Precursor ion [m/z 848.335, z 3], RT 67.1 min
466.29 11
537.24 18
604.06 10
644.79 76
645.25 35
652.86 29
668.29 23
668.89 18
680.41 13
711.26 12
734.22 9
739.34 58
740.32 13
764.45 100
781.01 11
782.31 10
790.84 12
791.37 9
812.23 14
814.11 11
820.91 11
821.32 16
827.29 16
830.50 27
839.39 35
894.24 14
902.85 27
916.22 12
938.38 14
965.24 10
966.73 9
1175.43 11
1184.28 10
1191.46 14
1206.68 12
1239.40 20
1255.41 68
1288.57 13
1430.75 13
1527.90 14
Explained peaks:
y3 466.29
y4 537.24
y11(2+) 644.79
y5 668.29
y12(2+) 680.41
y6 739.34
y6 M+1 740.32
b13(2+) 782.31
b15(2+) 902.85
b16(2+) 938.38
b9 1184.28
y10 1191.46
b10 1255.41
y11 1288.57
Assignment: GQEM[+15.9949]C[+57.0215]DHYM[+15.9949]APPNQLAMAC[+57.0215]MR
Estimated probability: 0.90
Modified residues: oxidation on M4, carbamidomethylation on C5, oxidation on M9 and carbamidomethylation on C19 | Molecular formula: C101H159N31O34S6 | Monoisotopic mass: 2541.9990 Da | Share of listed intensity explained: 43% | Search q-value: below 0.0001 | From protein: GS catalytic domain-containing protein (AB1Y20_014018, A0AB34II45) | Location: 255-275 | Neutral mass: 2541.983 Da | Stretches of unproven order: G1-M9, P12-N13, Q14-L15, C19-R21

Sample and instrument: The sample was taken from Prymnesium parvum. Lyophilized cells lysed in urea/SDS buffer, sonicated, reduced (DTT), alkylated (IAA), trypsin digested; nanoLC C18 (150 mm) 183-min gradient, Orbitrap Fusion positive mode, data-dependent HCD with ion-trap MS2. The sample was digested using trypsin. Acquired on Orbitrap Fusion with CID. Fragment tolerance: 0.5 m/z.